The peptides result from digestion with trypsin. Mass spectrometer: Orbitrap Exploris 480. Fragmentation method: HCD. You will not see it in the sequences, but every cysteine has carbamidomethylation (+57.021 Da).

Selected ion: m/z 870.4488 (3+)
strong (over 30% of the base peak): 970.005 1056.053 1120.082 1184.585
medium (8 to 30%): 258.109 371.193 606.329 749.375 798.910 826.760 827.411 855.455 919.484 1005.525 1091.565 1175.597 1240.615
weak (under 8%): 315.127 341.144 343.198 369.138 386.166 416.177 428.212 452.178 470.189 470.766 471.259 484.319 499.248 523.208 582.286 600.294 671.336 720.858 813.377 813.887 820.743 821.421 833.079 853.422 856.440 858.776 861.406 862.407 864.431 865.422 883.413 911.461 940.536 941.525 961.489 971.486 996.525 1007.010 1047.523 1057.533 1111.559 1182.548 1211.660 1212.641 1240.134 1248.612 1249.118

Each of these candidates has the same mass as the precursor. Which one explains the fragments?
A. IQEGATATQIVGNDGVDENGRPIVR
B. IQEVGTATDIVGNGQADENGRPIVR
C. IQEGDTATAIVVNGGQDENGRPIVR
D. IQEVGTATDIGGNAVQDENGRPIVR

IQEGATATQIVGNDGVDENGRPIVR, candidate A. Per candidate, the matched b and y ions number 22 for A, 7 for B, 10 for C and 7 for D.

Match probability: 99%
Ion assignments: int(QE) 258.109; a3 343.198; b3 371.193; int(QEGA) 386.166; b4 428.212; y8^2 470.766; a5 471.259; y4 484.319; b5 499.248; b6-H2O 582.286; b6 600.294; y11^2 606.329; b7 671.336; y13^2 720.858; y14^2 749.375; y15^2 798.910; y16^2 855.455; precursor-H2O^3 864.431; b9-NH3 883.413; y17^2 919.484; y8 940.536; y18-NH3^2 961.489; y18^2 970.005; y19-H2O^2 996.525; y19^2 1005.525; y20-NH3^2 1047.523; y20^2 1056.053; y21^2 1091.565; y22-NH3^2 1111.559; y22^2 1120.082; y23-H2O^2 1175.597; y23^2 1184.585; y11 1211.660; y24-NH3^2 1240.134; y24^2 1248.612; y24^2 iso1 1249.118